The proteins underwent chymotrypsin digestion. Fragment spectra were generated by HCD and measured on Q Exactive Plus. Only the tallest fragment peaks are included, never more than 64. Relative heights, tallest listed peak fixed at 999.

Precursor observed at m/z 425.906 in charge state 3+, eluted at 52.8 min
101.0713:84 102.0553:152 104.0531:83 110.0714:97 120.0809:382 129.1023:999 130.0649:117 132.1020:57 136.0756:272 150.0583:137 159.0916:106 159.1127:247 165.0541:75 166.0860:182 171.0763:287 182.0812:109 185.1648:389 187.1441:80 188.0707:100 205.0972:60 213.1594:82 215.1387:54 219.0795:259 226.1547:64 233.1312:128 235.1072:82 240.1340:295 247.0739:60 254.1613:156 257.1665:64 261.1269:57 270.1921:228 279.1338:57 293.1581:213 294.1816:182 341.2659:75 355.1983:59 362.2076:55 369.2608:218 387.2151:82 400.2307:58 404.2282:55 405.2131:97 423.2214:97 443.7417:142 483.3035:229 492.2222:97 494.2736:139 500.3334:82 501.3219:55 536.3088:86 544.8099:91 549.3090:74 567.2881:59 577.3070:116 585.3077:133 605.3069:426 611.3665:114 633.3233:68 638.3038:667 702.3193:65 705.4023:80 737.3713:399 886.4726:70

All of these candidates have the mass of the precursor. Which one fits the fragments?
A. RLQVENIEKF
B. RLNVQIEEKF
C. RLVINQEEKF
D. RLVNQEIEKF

The answer is D. Count of matched b and y ions: 5 for A, 6 for B, 5 for C and 8 for D.

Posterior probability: 99%
Peaks accounted for:
166.0860  y1
294.1816  y2
423.2214  y3
536.3088  y4
270.1921  b2
369.2608  b3
483.3035  b4
611.3665  b5
405.2131  y3-H2O
341.2659  a3
101.0713  Q immonium
102.0553  E immonium
120.0809  F immonium